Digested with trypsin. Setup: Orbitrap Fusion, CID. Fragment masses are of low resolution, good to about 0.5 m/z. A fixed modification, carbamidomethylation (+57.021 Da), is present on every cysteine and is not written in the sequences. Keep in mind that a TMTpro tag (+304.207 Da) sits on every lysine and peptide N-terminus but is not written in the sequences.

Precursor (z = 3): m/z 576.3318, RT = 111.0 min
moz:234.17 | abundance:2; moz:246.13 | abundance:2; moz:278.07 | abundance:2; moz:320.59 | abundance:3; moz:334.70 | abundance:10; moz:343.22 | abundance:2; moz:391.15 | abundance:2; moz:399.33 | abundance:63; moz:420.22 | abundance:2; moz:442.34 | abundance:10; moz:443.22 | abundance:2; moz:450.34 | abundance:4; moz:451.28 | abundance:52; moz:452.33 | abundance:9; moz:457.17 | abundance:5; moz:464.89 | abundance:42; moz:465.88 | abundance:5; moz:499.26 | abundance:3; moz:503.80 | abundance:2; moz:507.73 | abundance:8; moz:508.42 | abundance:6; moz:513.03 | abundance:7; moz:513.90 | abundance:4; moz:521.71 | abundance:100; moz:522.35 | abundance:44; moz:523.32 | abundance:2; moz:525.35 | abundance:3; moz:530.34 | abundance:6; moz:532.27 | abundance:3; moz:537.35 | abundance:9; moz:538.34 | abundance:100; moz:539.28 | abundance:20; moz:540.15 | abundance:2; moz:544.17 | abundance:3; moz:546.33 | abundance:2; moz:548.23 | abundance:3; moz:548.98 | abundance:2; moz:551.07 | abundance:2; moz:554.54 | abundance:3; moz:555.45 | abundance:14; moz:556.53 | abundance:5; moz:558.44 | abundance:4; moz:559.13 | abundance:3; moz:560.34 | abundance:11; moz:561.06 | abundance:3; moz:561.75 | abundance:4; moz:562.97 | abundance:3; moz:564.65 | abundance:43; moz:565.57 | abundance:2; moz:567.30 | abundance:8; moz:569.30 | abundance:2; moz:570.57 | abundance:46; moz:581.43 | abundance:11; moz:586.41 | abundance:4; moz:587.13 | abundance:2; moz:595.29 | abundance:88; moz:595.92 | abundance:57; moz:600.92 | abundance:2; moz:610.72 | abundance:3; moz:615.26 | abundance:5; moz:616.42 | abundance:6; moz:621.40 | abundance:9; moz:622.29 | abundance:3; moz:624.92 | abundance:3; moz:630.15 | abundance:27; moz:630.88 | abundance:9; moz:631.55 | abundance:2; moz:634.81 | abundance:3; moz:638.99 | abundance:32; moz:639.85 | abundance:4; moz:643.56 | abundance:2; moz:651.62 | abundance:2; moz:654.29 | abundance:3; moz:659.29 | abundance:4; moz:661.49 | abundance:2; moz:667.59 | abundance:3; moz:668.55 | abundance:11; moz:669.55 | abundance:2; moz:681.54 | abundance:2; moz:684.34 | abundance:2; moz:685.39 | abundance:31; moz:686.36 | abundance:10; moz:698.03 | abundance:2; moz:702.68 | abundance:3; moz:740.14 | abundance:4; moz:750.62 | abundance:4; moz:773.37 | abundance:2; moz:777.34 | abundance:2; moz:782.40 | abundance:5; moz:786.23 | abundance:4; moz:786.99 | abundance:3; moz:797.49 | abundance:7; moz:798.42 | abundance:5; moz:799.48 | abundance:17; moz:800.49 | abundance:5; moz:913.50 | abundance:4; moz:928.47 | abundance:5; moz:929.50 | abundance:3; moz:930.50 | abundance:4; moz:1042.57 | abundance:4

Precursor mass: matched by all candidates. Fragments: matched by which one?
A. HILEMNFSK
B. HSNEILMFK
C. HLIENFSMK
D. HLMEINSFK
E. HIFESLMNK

It is A, HILEMNFSK.

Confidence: almost certain, 99%
Explained peaks:
- y(1), 451.28
- y(2), 538.34
- y(3), 685.39
- y(4), 799.48
- y(5), 930.50
- b(1), 442.34
- b(2), 555.45
- b(3), 668.55
- b(3)++, 334.70
- b(4), 797.49
- b(4)++, 399.33
- b(5), 928.47
- b(5)++, 464.89
- b(6), 1042.57
- b(6)++, 521.71
- b(7)++, 595.29
- b(8)++, 638.99
- b(2)-H2O, 537.35
- b(8)-H2O++ or b(8)-NH3++, 630.15
- precursor-H2O+++, 570.57
- b(1) iso1, 443.22
- y(1) iso1, 452.33
- y(2) iso1, 539.28
- b(2) iso1, 556.53
- b(3) iso1, 669.55
- y(3) iso1, 686.36
- y(4) iso1, 800.49
- b(5) iso1, 929.50